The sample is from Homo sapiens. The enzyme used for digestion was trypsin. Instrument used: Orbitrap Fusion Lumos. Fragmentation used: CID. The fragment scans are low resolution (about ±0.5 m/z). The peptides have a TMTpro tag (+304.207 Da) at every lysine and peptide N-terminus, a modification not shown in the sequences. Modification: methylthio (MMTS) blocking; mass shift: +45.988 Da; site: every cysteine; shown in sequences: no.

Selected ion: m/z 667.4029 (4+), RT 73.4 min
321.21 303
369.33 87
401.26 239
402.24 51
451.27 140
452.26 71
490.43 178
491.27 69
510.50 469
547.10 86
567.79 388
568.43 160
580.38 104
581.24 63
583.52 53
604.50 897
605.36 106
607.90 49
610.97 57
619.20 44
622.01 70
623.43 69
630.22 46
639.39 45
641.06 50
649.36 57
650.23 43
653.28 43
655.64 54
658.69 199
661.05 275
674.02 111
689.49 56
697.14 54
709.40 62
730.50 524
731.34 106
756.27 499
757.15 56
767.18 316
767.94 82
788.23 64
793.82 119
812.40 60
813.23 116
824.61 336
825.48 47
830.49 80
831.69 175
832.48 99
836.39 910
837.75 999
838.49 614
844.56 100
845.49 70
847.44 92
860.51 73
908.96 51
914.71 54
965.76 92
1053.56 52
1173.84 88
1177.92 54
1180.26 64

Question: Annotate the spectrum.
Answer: 604.50 is b5 2+ | 730.50 is y10 2+ | 756.27 is b12 3+ | 510.50 is y6 2+ | 567.79 is y7 2+ | 824.61 is b9 2+ | 767.18 is b8 2+ | 661.05 is b6 2+ | 401.26 is y3 | 490.43 is b3 2+ | 831.69 is b14 3+ | 793.82 is b13 3+ | 674.02 is y9 2+ | 844.56 is y12 2+ | 965.76 is y14 2+ | 369.33 is b1 2+ | 547.10 is b4 2+ | 402.24 is y3 M+1 | 908.96 is y13 2+

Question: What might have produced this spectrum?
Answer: KLELDIPDDAKDLIR
Posterior probability: 0.99
Competing matches: -

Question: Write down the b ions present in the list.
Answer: b1, b3, b4, b5, b6, b8, b9, b12, b13 and b14.